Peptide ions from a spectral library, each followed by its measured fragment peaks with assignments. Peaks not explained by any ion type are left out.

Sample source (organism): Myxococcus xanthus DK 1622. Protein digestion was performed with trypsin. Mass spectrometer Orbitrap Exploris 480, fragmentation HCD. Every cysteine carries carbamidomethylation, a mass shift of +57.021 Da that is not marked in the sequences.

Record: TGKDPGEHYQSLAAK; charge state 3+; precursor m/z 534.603
1. 284.126; 52 int. PGE
2. 287.172; 52 b3
3. 289.189; 61 y3
4. 384.192; 53 b4-18
5. 402.199; 449 b4
6. 411.694; 73 b8^2
7. 459.249; 116 y8^2
8. 481.243; 41 b5-18
9. 481.917; 47 y13^3
10. 489.310; 50 y5
11. 500.924; 87 y14^3
12. 501.259; 112 y14^3+i
13. 528.607; 40 parent-18^3
14. 528.935; 95 parent-17^3
15. 557.256; 36 b10^2
16. 591.793; 34 y11-18^2
17. 592.293; 38 y11-17^2
18. 600.805; 999 y11^2
19. 617.369; 89 y6
20. 658.315; 127 y12^2
21. 658.820; 160 y12^2+i
22. 685.321; 89 b7
23. 692.834; 65 b13^2
24. 712.308; 34 int. PGEHYQ
25. 722.375; 44 y13^2
26. 750.886; 76 y14^2
27. 780.427; 160 y7
ID confidence: confident

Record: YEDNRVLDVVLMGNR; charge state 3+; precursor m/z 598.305
1. 265.119; 182 a2
2. 346.184; 341 y3
3. 477.223; 590 y4
4. 503.237; 355 b8^2
5. 590.309; 999 y5
6. 689.377; 339 y6
7. 750.907; 314 y13^2
8. 751.407; 329 y13^2+i
9. 788.441; 177 y7
10. 815.430; 131 y14^2
11. 1005.459; 565 b8
12. 1104.533; 534 b9
13. 1203.601; 238 b10
ID confidence: confident

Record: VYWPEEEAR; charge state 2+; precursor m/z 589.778
1. 263.140; 134 b2
2. 322.154; 27 int. YW-28
3. 350.151; 35 int. YW
4. 365.672; 164 y6^2
5. 375.197; 29 y3
6. 449.218; 26 b3
7. 450.196; 91 y7-17^2
8. 458.712; 126 y7^2
9. 504.242; 74 y4
10. 633.282; 65 y5
11. 713.306; 26 y6-17
12. 730.338; 999 y6
13. 916.410; 304 y7
14. 1079.480; 39 y8
ID confidence: confident

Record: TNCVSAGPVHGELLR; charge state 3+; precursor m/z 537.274
1. 254.150; 71 int. GPV
2. 260.107; 53 int. CV
3. 347.140; 44 int. CVS
4. 362.708; 164 y6^2
5. 376.127; 174 b3
6. 460.770; 206 y8^2
7. 489.280; 396 y9^2
8. 520.255; 44 int. PVHGE
9. 524.798; 259 y10^2
10. 531.274; 88 parent-18^3
11. 568.315; 999 y11^2
12. 587.353; 277 y5
13. 617.841; 406 y12^2
14. 697.866; 237 y13^2
15. 724.411; 329 y6
16. 920.538; 132 y8
17. 977.554; 109 y9
18. 1048.588; 62 y10
19. 1135.626; 144 y11
ID confidence: confident